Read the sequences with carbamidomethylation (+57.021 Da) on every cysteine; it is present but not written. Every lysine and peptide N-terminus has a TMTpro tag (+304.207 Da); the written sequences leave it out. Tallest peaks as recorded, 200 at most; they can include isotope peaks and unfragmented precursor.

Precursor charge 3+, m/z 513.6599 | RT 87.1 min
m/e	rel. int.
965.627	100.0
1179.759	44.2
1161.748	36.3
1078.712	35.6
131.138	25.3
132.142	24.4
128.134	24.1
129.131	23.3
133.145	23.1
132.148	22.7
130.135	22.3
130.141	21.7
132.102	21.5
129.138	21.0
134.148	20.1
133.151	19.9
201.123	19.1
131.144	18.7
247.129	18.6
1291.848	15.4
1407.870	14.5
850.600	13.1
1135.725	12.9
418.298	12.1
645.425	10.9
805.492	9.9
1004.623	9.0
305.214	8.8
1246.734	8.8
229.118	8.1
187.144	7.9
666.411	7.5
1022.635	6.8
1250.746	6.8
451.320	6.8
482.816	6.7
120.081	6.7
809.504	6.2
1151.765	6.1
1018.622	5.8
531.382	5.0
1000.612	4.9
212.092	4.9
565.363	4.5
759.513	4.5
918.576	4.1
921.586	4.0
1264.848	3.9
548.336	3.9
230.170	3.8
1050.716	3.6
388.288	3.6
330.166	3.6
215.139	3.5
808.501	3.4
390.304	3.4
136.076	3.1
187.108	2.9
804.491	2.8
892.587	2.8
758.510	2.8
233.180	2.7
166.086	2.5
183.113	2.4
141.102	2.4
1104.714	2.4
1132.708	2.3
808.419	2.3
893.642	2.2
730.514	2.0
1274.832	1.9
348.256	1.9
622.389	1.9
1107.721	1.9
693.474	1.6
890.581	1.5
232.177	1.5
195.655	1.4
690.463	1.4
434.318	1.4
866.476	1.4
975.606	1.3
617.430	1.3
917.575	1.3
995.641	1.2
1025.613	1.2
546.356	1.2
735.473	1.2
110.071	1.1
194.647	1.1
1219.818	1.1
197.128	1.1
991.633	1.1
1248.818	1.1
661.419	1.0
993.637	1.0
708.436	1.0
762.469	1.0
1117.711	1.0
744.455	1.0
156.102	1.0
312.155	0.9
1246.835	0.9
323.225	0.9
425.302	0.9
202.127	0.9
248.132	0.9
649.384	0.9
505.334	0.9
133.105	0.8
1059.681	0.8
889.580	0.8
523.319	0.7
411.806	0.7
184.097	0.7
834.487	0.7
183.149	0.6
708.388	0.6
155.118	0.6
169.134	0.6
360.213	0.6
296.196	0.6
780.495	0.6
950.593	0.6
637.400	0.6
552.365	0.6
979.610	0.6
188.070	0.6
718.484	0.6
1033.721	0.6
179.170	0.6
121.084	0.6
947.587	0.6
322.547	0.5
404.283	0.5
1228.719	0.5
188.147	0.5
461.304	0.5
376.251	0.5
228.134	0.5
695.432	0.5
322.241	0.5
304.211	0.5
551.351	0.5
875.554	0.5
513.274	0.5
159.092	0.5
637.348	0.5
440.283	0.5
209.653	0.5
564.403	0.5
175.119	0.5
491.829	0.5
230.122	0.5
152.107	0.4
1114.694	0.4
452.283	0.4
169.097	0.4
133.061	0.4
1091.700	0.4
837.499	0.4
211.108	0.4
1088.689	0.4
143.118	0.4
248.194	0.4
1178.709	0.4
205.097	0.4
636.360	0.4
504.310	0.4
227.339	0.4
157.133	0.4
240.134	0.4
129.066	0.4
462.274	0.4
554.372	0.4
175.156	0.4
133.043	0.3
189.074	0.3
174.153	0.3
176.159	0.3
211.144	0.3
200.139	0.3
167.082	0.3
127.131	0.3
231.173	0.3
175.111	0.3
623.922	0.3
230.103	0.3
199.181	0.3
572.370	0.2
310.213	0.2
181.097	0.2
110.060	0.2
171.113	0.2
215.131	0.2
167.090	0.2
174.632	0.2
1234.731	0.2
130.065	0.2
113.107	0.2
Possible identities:
1. LKDITLDI (0.50)
2. LKDLTLDI (0.50)
Precursor neutral mass: 1537.958 Da
Fragment annotation under the best match: y2 = 247.129 | y3 = 360.213 | b1 = 418.298 | b2 = 850.600 | b3 = 965.627 | b4 = 1078.712 | b5 = 1179.759 | b7 = 1407.870 | y2-H2O = 229.118 | b5-H2O = 1161.748 | b6-H2O = 1274.832 | b7-H2O++ = 695.432 | a1 = 390.304 | a4 = 1050.716 | a5 = 1151.765 | IT-CO internal = 187.144 | IT-H2O internal = 197.128 | IT internal = 215.139 | DIT-H2O internal = 312.155 | DIT internal = 330.166 | KD internal = 548.336 | KDI internal = 661.419 | KDIT internal = 762.469 | whole tag = 305.214 | tag reporter = 127.131 | tag reporter = 128.134 | tag reporter = 129.131 | tag reporter = 129.138 | tag reporter = 130.135 | tag reporter = 130.141 | tag reporter = 131.138 | tag reporter = 131.144 | tag reporter = 132.142 | tag reporter = 132.148 | tag reporter = 133.145 | tag reporter = 133.151 | tag reporter = 134.148 | IT-CO internal iso1 = 188.147 | y2-H2O iso1 = 230.122 | y2 iso1 = 248.132

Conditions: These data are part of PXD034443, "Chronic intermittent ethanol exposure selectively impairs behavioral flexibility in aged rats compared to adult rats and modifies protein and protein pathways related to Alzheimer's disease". Species sampled: Rattus norvegicus. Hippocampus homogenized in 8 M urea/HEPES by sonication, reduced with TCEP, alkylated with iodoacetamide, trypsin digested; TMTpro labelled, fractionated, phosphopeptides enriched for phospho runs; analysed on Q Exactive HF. Sample details: material: hippocampus; time: aged (70 weeks old at start); tmt mix: ethanol gavage and water gavage rats; fraction: 9. The enzyme used for digestion was trypsin. MS used: Q Exactive HF.